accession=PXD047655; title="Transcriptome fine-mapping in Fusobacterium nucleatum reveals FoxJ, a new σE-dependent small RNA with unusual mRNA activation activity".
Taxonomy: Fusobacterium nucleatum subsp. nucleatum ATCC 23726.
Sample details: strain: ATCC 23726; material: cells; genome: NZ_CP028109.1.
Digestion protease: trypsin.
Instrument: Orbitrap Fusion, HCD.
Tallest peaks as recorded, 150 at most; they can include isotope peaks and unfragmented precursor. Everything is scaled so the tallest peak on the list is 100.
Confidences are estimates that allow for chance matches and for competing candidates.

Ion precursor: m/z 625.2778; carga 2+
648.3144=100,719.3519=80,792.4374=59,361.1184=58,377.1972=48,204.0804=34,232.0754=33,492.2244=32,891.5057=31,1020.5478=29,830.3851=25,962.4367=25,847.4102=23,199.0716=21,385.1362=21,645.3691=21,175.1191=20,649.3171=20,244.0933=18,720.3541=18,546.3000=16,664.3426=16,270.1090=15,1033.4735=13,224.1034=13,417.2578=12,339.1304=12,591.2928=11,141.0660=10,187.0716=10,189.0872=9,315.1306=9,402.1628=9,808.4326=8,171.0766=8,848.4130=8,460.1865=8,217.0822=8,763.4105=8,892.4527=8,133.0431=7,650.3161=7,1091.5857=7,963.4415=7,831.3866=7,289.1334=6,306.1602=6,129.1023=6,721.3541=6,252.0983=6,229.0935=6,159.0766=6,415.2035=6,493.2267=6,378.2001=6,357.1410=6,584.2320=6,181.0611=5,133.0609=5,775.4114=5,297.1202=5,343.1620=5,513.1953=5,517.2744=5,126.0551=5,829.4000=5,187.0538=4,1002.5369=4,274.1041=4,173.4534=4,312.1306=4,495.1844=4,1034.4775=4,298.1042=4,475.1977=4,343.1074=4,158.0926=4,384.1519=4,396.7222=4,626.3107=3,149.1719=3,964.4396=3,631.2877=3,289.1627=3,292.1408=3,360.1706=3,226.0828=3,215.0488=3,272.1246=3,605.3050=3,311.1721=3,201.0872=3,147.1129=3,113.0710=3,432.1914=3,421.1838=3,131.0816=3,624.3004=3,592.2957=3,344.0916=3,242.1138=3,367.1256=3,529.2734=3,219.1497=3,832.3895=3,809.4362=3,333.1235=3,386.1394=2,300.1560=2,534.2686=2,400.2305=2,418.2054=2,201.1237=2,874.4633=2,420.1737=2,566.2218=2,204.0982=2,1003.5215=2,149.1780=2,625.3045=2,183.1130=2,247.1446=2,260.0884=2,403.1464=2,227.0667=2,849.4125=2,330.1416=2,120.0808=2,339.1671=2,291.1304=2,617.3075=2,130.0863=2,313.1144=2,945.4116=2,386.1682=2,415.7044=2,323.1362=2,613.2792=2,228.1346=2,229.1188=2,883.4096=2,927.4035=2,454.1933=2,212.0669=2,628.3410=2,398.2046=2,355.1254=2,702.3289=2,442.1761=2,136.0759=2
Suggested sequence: ESADQAGVDAMR (confidence 0.99)
Elemental formula: C48H80N16O21S; Theoretical neutral mass: 1248.5405 Da; Error: +0.5 ppm; Share of listed intensity explained: 53%; Backbone bonds with an ion: 10 of 11; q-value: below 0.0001; Source protein: Fructose-1,6-bisphosphatase (glpX, D5RCD7); Location: 30-41; Measured neutral mass: 1248.541 Da
Peak annotations:
ion	m/z
y6	648.3144
y7	719.3519
y3	377.1972
y4	492.2244
y8-NH3	830.3851
y9	962.4367
y8	847.4102
b2-H2O	199.0716
b4-H2O	385.1362
y1	175.1191
y6 iso1	649.3171
DQ internal	244.0933
y7 iso1	720.3541
b3-H2O	270.1090
y10	1033.4735
y5	591.2928
SA-H2O internal	141.0660
AD internal	187.0716
a2	189.0872
ADQ internal	315.1306
SADQ internal	402.1628
y8 iso1	848.4130
b2	217.0822
y6 iso2	650.3161
y9 iso1	963.4415
y8-NH3 iso1	831.3866
y2-NH3	289.1334
y2	306.1602
y7 iso2	721.3541
SA internal	159.0766
y8-H2O++	415.2035
y4 iso1	493.2267
y3 iso1	378.2001
b6-H2O	584.2320
AGVD internal	343.1620
b5-H2O	513.1953
y8-H2O	829.4000
SAD internal	274.1041
y10 iso1	1034.4775
y4-NH3	475.1977
y1-NH3	158.0926
y9 iso2	964.4396
y6-NH3	631.2877
y3-NH3	360.1706
GVD internal	272.1246
SA-CO internal	131.0816
y5 iso1	592.2957
y8-NH3 iso2	832.3895
b4-H2O iso1	386.1394
b4	403.1464
y8 iso2	849.4125
y9-NH3	945.4116
ADQA internal	386.1682
y8-H2O++ iso1	415.7044
AGV internal	228.1346
y7-NH3	702.3289